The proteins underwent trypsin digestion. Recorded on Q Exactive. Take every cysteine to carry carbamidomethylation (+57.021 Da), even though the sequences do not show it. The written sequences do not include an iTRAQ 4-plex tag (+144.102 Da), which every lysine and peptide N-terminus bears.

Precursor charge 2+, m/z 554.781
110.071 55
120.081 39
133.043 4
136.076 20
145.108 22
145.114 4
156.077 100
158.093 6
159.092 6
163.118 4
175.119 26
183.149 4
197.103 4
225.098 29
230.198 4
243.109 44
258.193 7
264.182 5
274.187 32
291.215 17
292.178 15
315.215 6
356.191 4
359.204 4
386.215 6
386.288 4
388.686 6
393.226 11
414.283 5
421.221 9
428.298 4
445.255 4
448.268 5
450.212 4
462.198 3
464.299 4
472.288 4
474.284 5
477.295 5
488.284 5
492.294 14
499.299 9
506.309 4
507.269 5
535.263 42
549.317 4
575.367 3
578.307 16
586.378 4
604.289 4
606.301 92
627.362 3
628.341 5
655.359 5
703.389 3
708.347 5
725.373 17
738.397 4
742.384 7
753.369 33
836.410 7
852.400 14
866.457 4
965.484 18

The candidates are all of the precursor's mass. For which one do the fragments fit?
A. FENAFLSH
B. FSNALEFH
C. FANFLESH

The answer is A. Matching b and y ions: 9 for A, 2 for B and 4 for C.

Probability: 99%
Identified fragments:
y(1): 156.077
b(4): 606.301
H immonium: 110.071
y(2): 243.109
b(3): 535.263
F immonium: 120.081
b(5): 753.369
y(2)-H2O: 225.098
cleaved tag: 145.108
a(5): 725.373
a(4): 578.307
b(1): 292.178
a(2): 393.226
b(2): 421.221
a(3): 507.269
a(1): 264.182
y(3): 356.191
b(6): 866.457
int(ENAF): 462.198